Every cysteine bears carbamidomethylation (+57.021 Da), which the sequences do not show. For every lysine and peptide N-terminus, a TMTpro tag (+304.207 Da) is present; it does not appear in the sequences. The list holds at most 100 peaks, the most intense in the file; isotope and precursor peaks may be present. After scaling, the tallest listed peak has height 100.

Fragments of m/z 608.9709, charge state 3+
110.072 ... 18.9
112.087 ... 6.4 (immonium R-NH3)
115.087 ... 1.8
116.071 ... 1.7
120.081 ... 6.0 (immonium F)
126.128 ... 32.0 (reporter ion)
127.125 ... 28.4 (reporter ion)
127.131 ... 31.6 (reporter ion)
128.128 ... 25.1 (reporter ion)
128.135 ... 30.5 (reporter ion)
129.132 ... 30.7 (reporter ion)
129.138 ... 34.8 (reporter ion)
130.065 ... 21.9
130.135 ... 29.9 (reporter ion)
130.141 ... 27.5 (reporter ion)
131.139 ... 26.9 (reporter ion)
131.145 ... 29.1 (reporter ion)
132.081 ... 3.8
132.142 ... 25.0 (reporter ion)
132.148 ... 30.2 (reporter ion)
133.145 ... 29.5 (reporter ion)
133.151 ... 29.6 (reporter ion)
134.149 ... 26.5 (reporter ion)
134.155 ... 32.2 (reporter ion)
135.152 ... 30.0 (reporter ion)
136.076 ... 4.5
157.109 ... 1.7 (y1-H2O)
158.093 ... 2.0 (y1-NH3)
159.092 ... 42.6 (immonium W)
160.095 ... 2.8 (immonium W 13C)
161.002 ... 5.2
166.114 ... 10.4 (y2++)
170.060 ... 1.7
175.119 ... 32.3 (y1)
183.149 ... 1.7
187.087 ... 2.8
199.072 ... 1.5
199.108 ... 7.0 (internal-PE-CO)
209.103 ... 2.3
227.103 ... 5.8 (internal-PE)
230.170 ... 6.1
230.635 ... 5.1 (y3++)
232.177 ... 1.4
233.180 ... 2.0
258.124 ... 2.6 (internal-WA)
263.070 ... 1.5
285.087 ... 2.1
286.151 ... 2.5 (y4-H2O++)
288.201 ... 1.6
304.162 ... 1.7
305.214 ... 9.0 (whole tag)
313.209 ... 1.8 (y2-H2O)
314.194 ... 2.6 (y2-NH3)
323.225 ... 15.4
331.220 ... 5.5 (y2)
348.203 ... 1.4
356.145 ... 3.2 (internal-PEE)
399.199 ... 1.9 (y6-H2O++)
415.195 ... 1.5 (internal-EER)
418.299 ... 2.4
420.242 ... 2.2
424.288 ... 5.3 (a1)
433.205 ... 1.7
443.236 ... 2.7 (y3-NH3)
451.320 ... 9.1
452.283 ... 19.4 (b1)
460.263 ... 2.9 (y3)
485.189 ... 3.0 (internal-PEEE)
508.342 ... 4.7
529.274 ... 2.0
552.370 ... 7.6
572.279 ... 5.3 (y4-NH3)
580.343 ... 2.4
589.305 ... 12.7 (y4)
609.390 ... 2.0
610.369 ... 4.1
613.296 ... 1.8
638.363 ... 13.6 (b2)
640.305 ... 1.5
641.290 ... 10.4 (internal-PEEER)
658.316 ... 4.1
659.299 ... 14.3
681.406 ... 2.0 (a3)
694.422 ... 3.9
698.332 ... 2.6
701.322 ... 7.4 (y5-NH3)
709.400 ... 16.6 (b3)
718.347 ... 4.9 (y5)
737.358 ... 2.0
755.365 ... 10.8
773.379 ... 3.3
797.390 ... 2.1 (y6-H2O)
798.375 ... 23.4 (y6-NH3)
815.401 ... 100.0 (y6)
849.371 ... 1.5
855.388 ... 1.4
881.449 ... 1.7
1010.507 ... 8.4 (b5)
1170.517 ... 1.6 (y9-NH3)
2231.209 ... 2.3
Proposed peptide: FWAWDPEEERR
ID confidence: 99%
Also possible: nothing close
Modified residues: only the fixed ones; Theoretical neutral mass: 1823.8916 Da; Backbone bonds with an ion: 9 of 10; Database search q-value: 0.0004; Protein match: LIM and calponin homology domains-containing protein 1 (LIMCH1, Q9UPQ0); Neutral mass: 1823.891 Da

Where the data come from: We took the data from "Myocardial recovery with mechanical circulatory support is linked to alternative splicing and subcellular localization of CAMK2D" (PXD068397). The analysed material came from Homo sapiens. Cleaved with trypsin. The experiment used Q Exactive HF-X as its mass spectrometer. Where isotope peaks gave a fragment's charge, it was converted to its singly charged m/z.